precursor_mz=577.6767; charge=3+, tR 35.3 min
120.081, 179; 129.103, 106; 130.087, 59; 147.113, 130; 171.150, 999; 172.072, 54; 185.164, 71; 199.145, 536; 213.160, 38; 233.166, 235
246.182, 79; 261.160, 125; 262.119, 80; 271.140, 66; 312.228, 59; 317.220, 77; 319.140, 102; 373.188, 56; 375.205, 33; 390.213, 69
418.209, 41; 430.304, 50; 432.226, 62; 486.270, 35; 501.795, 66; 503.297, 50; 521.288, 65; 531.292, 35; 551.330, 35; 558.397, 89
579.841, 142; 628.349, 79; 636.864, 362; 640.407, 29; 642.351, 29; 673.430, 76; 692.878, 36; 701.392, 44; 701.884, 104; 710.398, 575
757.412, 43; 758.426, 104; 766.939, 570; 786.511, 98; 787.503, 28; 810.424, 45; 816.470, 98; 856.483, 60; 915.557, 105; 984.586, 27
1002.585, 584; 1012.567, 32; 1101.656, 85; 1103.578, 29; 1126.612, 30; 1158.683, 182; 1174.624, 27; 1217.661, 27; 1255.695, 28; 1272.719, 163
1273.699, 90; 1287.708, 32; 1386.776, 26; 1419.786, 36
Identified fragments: 147.113: y1; 246.182: y2; 317.220: y3; 430.304: y4; 558.397: y5; 673.430: y6; 786.511: y7; 915.557: y8; 1002.585: y9; 501.795: y9(2+); 1101.656: y10; 551.330: y10(2+); 1158.683: y11; 579.841: y11(2+); 1272.719: y12; 636.864: y12(2+); 1419.786: y13; 710.398: y13(2+); 766.939: y14(2+); 199.145: b2; 312.228: b3; 816.470: b8; 129.103: y1-H2O; 130.087: y1-NH3; 1255.695: y12-NH3; 628.349: y12-NH3(2+); 701.392: y13-H2O(2+); 701.884: y13-NH3(2+); 758.426: y14-NH3(2+); 642.351: b12-H2O(2+); 171.150: a2; 172.072: internal-NG; 185.164: internal-VI-CO; 213.160: internal-VI; 233.166: internal-IF-CO; 261.160: internal-IF; 262.119: internal-FN; 271.140: internal-NGV; 319.140: internal-FNG; 375.205: internal-IFN; 418.209: internal-FNGV; 432.226: internal-IFNG; 120.081: immonium F
Assignment: VVIFNGVSELDKLAVK, very strong
Modifications: none
Chemical formula: C80H135N19O23
Theoretical neutral mass: 1729.9978 Da
Mass error: +6.0 ppm
Share of listed intensity explained: 89%
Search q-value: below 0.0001
Source protein: HTH cro/C1-type domain-containing protein (MMP1210, Q6LXY4)

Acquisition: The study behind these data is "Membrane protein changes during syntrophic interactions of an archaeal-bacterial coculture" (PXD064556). The study covers Nitratidesulfovibrio vulgaris str. Hildenborough and Methanococcus maripaludis S2. Sample conditions: treatment: monoculture; material: whole cells; medium: CCMA medium, anaerobic, 37 °C; time: stationary phase. Peptides were produced with trypsin as the protease. Measured on Orbitrap Exploris 480 (HCD).